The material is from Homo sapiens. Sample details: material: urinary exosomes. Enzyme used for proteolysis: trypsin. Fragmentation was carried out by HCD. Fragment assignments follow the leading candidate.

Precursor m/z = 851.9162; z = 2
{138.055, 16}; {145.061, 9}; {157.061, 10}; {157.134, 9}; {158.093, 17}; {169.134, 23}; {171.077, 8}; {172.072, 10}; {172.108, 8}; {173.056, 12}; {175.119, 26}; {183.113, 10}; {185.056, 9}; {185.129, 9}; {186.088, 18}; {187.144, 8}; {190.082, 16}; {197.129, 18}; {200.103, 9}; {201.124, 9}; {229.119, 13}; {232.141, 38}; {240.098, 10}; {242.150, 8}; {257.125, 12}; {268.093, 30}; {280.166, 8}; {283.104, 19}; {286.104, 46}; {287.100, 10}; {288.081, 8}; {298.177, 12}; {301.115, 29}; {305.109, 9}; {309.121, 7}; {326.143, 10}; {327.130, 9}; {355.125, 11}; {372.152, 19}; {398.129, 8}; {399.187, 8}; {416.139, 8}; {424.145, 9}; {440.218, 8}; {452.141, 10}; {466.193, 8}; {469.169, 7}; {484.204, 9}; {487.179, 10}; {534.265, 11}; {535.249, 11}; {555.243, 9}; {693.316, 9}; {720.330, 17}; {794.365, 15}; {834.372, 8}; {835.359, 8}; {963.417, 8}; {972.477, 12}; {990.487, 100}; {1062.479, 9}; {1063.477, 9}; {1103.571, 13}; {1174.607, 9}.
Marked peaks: y1 = 175.119, y2 = 232.141, y5 = 535.249, y7 = 693.316, y8 = 794.365, y10 = 990.487, y11 = 1103.571, y12 = 1174.607, b2 = 229.119, y1-17 = 158.093, y10-18 = 972.477, a2 = 201.124, int(GQA) = 257.125, int(PVT-18) = 280.166, int(DN(deam)G) = 288.081, int(PVT) = 298.177, int(N(deam)GQ) = 301.115, int(N(deam)GQA) = 372.152, int(DN(deam)GQ) = 416.139
Putative IDs:
1. LDN(deam)GQALPVTSASSEGR - probable
2. LDNGQ(deam)ALPVTSASSEGR - unlikely
Mods: deamidation on N3
Chemical formula: C69H115N21O29
Precursor mass error: +0.5 ppm
Explained intensity: 41%
Taxon: Homo sapiens
Precursor neutral mass: 1701.818 Da